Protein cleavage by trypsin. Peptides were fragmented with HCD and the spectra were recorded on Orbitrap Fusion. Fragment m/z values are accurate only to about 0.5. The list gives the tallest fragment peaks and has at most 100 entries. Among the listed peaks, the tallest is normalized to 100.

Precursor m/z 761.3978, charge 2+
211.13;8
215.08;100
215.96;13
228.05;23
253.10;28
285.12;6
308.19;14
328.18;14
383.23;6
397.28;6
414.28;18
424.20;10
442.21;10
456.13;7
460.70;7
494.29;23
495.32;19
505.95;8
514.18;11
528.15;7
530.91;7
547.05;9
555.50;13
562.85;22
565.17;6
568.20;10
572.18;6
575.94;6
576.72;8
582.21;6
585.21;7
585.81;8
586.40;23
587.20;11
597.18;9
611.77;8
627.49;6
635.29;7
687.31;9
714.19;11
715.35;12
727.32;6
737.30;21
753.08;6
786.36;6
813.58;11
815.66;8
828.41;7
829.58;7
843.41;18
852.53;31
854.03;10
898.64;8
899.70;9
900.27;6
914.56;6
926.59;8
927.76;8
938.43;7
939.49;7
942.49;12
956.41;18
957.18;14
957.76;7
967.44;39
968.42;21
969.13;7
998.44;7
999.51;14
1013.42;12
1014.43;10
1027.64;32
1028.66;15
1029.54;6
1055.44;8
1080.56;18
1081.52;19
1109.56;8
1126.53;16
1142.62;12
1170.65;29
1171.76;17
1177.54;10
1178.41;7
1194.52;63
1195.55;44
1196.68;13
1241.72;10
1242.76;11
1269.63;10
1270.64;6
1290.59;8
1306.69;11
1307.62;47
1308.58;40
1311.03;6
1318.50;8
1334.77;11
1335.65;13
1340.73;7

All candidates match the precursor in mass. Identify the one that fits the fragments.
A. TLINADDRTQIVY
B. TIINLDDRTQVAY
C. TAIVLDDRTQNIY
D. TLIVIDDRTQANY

Best fit: B
The number of matched b and y ions is 10 for A, 16 for B, 2 for C and 9 for D.

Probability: 0.99
Annotated peaks:
215.08  b2
253.10  y2
328.18  b3
414.28  a4
424.20  b4-18
442.21  b4
585.81  b10(2+)
737.30  y6
852.53  y7
967.44  y8
968.42  y8+i
1080.56  y9
1142.62  a10
1170.65  b10
1171.76  b10+i
1177.54  y10-17
1178.41  y10-17+i
1194.52  y10
1195.55  y10+i
1241.72  a11
1269.63  b11
1270.64  b11+i
1290.59  y11-17
1307.62  y11
1308.58  y11+i
1340.73  b12